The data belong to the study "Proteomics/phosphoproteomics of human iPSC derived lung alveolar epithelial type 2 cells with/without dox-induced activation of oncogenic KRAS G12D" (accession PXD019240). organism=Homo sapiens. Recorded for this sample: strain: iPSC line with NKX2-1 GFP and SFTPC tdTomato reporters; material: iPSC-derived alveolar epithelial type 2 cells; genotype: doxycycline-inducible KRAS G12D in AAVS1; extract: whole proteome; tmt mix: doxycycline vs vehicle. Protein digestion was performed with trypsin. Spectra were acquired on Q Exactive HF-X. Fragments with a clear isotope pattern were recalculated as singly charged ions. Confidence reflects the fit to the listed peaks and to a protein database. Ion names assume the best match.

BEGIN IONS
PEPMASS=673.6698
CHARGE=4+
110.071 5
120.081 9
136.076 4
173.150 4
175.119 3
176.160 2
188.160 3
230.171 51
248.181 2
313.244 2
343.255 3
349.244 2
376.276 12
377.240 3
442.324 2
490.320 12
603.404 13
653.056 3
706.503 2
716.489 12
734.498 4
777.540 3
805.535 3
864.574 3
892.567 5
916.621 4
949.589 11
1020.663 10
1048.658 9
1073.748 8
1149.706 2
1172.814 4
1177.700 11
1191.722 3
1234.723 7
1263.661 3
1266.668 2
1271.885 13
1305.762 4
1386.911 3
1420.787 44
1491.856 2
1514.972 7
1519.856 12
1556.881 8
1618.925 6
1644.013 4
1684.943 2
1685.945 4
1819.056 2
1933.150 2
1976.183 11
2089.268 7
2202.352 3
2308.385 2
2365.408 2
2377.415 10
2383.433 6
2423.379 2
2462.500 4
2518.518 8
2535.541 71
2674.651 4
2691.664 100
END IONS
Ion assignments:
m/z 376.276: y1
m/z 490.320: y2
m/z 603.404: y3
m/z 716.489: y4
m/z 1073.748: y5
m/z 1172.814: y6
m/z 1271.885: y7
m/z 1386.911: y8
m/z 1514.972: y10
m/z 1644.013: y11
m/z 377.240: b1
m/z 734.498: b2
m/z 805.535: b3
m/z 892.567: b4
m/z 949.589: b5
m/z 1048.658: b6
m/z 1177.700: b7
m/z 1234.723: b8
m/z 1305.762: b9
m/z 1420.787: b10
m/z 1519.856: b11
m/z 1618.925: b12
m/z 1976.183: b13
m/z 2089.268: b14
m/z 2202.352: b15
m/z 349.244: a1
m/z 706.503: a2
m/z 777.540: a3
m/z 864.574: a4
m/z 1020.663: a6
m/z 1149.706: a7
m/z 1491.856: a11
m/z 2691.664: precursor
m/z 120.081: Imm-F
m/z 230.171: whole tag
Candidate: (tmt)-FK(tmt)ASGVEGADVVK(tmt)LLNK(tmt)
Assignment confidence: 0.99
Modified residues: a TMT 6/10/11-plex tag on the N-terminus, a TMT 6/10/11-plex tag on K2, a TMT 6/10/11-plex tag on K13 and a TMT 6/10/11-plex tag on K17 | Chemical formula: C112[13C]16H215N25[15N]4O32 | Precursor mass error: -0.2 ppm | Explained intensity: 71% | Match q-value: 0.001 | Source protein: Hexokinase-1 (HK1, P19367) | Protein positions: 175-191 | Order taken from the database: none